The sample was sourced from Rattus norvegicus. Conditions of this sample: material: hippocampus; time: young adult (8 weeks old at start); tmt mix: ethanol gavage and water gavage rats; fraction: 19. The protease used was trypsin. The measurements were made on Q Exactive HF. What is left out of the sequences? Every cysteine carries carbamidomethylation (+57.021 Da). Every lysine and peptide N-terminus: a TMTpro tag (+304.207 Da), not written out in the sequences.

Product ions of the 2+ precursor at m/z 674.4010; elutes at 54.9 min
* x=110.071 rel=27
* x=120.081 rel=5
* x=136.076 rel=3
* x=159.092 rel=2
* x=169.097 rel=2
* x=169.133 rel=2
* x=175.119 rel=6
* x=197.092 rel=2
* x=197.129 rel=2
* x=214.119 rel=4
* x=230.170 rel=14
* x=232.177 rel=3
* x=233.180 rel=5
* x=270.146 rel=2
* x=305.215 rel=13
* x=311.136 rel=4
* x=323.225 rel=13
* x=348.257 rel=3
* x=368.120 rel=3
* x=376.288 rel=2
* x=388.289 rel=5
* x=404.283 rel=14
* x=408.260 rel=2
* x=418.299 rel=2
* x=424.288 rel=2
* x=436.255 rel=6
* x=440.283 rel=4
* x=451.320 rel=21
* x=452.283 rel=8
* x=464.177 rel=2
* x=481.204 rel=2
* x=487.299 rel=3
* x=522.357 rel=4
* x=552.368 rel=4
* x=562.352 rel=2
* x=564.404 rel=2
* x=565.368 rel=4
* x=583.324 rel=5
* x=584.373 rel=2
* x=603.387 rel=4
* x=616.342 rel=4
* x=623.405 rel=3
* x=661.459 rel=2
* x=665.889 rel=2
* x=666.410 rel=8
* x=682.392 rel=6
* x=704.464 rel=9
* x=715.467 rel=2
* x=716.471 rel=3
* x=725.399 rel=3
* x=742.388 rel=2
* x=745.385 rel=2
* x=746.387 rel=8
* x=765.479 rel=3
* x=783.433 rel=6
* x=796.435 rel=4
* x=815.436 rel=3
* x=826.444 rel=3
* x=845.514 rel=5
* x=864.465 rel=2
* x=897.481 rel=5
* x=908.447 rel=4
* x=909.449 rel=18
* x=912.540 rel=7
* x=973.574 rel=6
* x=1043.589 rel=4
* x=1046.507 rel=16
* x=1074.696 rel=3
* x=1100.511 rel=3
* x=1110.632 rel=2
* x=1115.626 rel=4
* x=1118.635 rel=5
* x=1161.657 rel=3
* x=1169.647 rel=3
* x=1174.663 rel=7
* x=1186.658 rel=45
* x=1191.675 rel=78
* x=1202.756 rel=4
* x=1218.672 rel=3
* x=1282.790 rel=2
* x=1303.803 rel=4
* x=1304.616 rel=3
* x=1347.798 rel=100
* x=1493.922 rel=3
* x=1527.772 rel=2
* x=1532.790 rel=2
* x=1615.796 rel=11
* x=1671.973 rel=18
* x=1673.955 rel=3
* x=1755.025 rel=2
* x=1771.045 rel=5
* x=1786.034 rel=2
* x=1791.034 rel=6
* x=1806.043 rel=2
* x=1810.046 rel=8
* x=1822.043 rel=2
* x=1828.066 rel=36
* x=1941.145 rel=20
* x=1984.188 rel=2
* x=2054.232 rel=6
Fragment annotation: Imm-F 120.081, tag ion 305.215, a1 408.260, b1 436.255, y1 451.320, y2 552.368, b2 583.324, y3 623.405, parent-NH3²⁺ 665.889, b4 725.399, y5 765.479, b5 796.435, b6 897.481, y6 912.540, parent 1347.798
Match: MFAAATK (confidence 0.90)
Modified residues: only the fixed ones; Mass error: -0.2 ppm; Matched intensity: 24%; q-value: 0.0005; Species: Rattus norvegicus; Measured neutral mass: 1346.787 Da; Stretches of unproven order: none
Apparently also in the isolation window: VPTLEQHYEELQAR/3 at m/z 673.03, with y1 175.119, y4 487.299, y5 616.342, b4 715.467, y6 745.385, y7 908.447